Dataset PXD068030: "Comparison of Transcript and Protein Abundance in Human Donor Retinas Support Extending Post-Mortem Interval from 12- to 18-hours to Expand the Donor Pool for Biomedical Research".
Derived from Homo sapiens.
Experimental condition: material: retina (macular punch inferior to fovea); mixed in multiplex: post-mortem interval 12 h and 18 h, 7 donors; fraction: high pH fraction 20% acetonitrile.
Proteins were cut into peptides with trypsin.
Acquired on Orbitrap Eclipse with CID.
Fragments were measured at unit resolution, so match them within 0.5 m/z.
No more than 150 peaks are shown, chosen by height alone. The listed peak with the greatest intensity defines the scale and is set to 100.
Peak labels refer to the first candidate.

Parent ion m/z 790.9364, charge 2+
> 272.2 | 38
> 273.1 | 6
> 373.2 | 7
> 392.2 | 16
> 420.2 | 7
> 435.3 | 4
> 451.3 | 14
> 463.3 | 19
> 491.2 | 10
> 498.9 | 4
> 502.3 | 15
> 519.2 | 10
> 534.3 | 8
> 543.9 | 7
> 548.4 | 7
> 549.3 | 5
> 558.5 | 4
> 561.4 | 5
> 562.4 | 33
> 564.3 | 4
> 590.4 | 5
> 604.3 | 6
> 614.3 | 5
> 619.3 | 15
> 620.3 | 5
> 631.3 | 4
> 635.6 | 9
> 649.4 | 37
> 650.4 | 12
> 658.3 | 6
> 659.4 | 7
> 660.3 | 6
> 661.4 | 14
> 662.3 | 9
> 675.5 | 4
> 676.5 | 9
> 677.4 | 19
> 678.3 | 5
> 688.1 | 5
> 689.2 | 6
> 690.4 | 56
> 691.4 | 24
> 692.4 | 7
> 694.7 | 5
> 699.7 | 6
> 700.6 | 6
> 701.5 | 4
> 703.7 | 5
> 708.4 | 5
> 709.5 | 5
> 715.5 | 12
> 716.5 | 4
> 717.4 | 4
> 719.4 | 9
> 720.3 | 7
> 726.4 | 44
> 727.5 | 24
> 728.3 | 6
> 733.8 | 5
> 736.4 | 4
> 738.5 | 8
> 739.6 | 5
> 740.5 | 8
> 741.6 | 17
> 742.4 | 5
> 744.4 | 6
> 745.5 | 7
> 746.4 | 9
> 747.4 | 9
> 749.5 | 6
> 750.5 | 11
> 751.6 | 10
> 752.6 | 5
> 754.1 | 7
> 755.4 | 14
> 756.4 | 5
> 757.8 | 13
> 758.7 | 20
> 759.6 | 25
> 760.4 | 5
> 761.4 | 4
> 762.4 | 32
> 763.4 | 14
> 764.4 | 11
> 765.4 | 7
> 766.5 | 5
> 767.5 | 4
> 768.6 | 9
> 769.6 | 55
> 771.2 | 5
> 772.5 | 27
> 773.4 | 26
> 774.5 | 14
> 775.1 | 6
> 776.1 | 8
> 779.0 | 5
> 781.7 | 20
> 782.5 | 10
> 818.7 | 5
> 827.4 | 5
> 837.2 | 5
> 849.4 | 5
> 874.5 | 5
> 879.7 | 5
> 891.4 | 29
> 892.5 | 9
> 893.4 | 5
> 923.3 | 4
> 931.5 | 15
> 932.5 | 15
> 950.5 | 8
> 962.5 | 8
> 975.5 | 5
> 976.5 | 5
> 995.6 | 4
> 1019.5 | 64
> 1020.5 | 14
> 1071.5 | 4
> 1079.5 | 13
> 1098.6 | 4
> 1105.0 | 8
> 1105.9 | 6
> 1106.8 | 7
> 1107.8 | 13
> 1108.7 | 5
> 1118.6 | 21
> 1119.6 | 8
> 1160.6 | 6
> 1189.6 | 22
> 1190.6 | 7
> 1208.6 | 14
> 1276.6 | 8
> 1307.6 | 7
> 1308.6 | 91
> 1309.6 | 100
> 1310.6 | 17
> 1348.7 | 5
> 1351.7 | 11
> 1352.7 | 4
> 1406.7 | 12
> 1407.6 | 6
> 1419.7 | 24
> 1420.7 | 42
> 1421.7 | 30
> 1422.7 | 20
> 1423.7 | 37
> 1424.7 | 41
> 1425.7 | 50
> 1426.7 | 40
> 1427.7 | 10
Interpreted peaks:
373.2  y3
392.2  b1
435.3  a2
463.3  b2
502.3  y4
534.3  a3
562.4  b3
614.3  y5-NH3
619.3  b4
620.3  b4 M+1
631.3  y5
690.4  b5
691.4  b5 M+1
891.4  y7
892.5  y7 M+1
950.5  b7
962.5  y8
1019.5  y9
1020.5  y9 M+1
1079.5  b8
1118.6  y10
1119.6  y10 M+1
1189.6  y11
1208.6  b9
1307.6  b10
1406.7  b11
1407.6  b11 M+1
Sequences that fit:
- (tmtpro)-SAVGAPYEEVVR, firm
Mods: a TMTpro tag on the N-terminus
Formula: C64[13C]7H114N16[15N]2O22
Monoisotopic mass: 1579.8531 Da
Error: +3.3 ppm
Matched intensity: 22%
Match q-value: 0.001
Protein: MAGUK p55 subfamily member 4 (MPP4, Q96JB8)
Termini: one end was not made by the enzyme